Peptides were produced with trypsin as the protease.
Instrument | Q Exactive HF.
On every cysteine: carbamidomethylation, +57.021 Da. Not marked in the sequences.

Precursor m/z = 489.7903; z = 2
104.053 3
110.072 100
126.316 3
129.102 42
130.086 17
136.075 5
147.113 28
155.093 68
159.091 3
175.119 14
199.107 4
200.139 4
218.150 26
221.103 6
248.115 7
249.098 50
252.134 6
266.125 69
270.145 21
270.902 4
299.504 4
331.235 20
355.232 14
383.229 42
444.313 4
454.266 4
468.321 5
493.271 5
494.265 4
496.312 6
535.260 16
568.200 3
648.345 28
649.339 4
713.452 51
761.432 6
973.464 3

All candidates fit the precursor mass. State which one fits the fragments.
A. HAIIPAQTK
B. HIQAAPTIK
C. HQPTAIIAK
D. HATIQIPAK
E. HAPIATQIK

C, peptide HQPTAIIAK.

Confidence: high, 99%
Fragment ions:
* 147.113 = y1
* 218.150 = y2
* 331.235 = y3
* 444.313 = y4
* 713.452 = y7
* 266.125 = b2
* 535.260 = b5
* 648.345 = b6
* 761.432 = b7
* 129.102 = y1-H2O
* 130.086 = y1-NH3
* 200.139 = y2-H2O
* 248.115 = b2-H2O
* 249.098 = b2-NH3
* 199.107 = int. PT
* 252.134 = int. PTA-H2O
* 270.145 = int. PTA
* 383.229 = int. PTAI
* 496.312 = int. PTAII
* 110.072 = H immonium